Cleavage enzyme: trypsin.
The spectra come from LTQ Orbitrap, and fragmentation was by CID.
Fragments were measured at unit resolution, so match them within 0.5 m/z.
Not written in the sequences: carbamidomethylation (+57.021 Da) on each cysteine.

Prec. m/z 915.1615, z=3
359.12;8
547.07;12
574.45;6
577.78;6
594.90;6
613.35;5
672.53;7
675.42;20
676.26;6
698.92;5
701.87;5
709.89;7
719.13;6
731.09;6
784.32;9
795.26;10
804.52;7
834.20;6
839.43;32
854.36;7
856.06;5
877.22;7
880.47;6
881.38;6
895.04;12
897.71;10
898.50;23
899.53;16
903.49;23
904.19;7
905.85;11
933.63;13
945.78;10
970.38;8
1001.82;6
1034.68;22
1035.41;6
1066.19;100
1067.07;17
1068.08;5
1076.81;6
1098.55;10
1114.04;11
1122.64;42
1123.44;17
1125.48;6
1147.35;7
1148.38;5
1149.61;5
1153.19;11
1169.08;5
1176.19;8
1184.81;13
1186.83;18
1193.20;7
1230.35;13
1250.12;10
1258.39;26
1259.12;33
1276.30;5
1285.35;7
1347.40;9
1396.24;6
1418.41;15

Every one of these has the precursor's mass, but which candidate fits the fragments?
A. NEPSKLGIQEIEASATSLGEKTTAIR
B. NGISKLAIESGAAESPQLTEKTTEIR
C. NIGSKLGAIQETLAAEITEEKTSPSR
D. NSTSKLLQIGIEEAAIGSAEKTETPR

The answer is NIGSKLGAIQETLAAEITEEKTSPSR, option C.

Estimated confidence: confident, 99%
Peaks accounted for:
| m/z | ion |
|---|---|
| 359.12 | y(3) +PSR |
| 547.07 | y(5) +TS |
| 675.42 | y(6) +K |
| 804.52 | y(7) +E |
| 933.63 | y(8) +E |
| 1034.68 | y(9) +T |
| 574.45 | y(10)(2+) +I |
| 709.89 | y(13)(2+) +AAE |
| 945.78 | y(17)(2+) |
| 1066.19 | y(20)(2+) +GAI |
| 1122.64 | y(21)(2+) +L |
| 1186.83 | y(22)(2+) +K |
| 1230.35 | y(23)(2+) +S |
| 1259.12 | y(24)(2+) +G |
| 839.43 | y(24)(3+) |
| 613.35 | b(6) |
| 854.36 | b(9) +GAI |
| 698.92 | b(14)(2+) |
| 905.85 | b(18)(2+) |
| 970.38 | b(19)(2+) +E |
| 1035.41 | b(20)(2+) +E |
| 1149.61 | b(22)(2+) +KT |
| 1193.20 | b(23)(2+) +S |
| 1285.35 | b(25)(2+) +PS |
| 1276.30 | b(25)-H2O(2+) |
| 676.26 | y(6) iso1 |